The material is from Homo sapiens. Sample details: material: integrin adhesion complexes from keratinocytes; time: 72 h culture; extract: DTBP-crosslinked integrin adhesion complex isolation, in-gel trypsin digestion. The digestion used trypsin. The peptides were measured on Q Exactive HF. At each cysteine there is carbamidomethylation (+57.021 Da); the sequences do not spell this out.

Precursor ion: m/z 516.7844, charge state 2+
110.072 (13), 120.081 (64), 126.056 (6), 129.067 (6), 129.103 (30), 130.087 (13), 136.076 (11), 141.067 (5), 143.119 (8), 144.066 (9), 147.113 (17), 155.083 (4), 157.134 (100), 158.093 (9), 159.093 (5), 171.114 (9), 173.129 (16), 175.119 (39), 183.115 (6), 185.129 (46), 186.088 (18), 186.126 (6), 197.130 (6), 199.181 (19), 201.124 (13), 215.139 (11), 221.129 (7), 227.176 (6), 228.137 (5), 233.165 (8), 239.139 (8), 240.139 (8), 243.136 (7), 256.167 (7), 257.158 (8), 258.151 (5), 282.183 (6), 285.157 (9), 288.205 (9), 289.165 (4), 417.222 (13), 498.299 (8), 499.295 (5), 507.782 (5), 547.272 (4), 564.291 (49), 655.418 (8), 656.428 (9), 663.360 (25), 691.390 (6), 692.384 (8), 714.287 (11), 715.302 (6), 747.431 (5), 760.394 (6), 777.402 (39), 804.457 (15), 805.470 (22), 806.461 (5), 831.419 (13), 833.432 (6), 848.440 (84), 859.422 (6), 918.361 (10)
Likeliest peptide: AIANVFQNR (confident)
Mods: none
Formula: C45H73N15O13
Error: +2.9 ppm
Intensity explained: 55%
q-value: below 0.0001
From protein: Protein furry homolog-like (FRYL, O94915)
Residues: 1191-1199
Residues the ladder does not order: A1-I2
Labelled peaks: {"y(1)": 175.119, "y(2)": 289.165, "y(3)": 417.222, "y(4)": 564.291, "y(5)": 663.360, "y(6)": 777.402, "y(7)": 848.440, "b(2)": 185.129, "b(3)": 256.167, "y(1)-NH3": 158.093, "y(7)-NH3": 831.419, "a(2)": 157.134, "prec-H2O++": 507.782, "int(AN)": 186.088, "int(ANV)": 285.157, "imm. F": 120.081}